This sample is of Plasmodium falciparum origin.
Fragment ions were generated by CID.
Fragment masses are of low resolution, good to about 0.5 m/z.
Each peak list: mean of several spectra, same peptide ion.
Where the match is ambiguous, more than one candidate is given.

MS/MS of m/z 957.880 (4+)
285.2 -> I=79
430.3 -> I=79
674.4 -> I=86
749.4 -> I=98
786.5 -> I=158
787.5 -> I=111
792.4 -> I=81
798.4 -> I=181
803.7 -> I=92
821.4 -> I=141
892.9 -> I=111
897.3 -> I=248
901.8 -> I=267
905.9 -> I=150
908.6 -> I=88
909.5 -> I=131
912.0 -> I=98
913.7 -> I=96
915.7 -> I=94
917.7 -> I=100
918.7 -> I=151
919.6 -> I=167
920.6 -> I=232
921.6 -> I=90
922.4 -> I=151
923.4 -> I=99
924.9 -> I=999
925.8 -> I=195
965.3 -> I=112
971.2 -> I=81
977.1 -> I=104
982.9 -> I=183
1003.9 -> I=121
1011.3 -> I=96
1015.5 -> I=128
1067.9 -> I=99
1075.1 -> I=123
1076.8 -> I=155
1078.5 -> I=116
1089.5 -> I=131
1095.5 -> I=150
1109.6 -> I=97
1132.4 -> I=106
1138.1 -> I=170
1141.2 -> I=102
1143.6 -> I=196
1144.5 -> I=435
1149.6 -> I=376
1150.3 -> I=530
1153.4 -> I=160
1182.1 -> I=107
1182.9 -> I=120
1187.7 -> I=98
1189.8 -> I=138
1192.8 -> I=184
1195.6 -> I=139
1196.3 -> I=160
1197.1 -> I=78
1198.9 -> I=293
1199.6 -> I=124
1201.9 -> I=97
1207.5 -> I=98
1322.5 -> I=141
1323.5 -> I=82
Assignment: HFYEEDEQEDQENS[+79.9663]DDNKKNTHDDHNEMKK - 0.50; HFYEEDEQEDQENSDDNKKNT[+79.9663]HDDHNEMKK - 0.35
Annotated peaks, assuming the first: 786.5 = y6+ | 285.2 = b2+ | 821.4 = b6+ | 1078.5 = b8+ | 1207.5 = b9+ | 1322.5 = b10+ | 1076.8 = y18-H3PO4++ | 1141.2 = y19-H3PO4++ | 1149.6 = y28-H3PO4+++ | 430.3 = b3-H2O+ | 1182.1 = b19-H3PO4++ or y28+++ | 1323.5 = b10+ isotope